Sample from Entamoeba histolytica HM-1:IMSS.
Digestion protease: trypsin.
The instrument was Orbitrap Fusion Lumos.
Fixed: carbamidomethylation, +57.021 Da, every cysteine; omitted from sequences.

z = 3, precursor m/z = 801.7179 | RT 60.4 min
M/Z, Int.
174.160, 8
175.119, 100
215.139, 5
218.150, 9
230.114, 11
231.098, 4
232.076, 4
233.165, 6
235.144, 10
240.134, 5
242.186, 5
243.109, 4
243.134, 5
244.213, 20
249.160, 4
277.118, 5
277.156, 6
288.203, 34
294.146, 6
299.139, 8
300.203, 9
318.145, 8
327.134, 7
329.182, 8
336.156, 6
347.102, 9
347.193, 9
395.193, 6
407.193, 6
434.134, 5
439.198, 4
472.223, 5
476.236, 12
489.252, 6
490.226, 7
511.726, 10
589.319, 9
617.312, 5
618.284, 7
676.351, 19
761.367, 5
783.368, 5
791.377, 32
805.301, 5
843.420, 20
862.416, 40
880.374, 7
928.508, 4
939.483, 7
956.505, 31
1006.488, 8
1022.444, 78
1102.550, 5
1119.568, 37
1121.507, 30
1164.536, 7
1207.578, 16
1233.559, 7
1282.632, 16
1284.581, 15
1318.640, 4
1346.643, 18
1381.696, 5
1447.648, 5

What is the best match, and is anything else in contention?
LKENQTEIYYVCADSLEEAK, probability 99%

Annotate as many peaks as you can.
EI-CO internal 215.14; y2 218.15; QT internal 230.11; TE internal 231.10; CA internal 232.08; b2 242.19; NQ internal 243.11; EI internal 243.13; IY-CO internal 249.16; IY internal 277.16; YY-CO internal 299.14; YY internal 327.13; y3-H2O 329.18; CAD internal 347.10; y3 347.19; CADS internal 434.13; y4 476.24; y9^2 511.73; y5 589.32; y6 676.35; y7 791.38; b7 843.42; y8 862.42; a8 928.51; b8-NH3 939.48; b8 956.51; y9 1022.44; b9-NH3 1102.55; b9 1119.57; y10 1121.51; b10 1282.63; y11 1284.58; b11 1381.70; y12 1447.65

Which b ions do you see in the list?
b2, b7, b8, b9, b10 and b11.

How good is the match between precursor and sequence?
With a calculated m/z of 801.7177, the error comes to +0.3 ppm.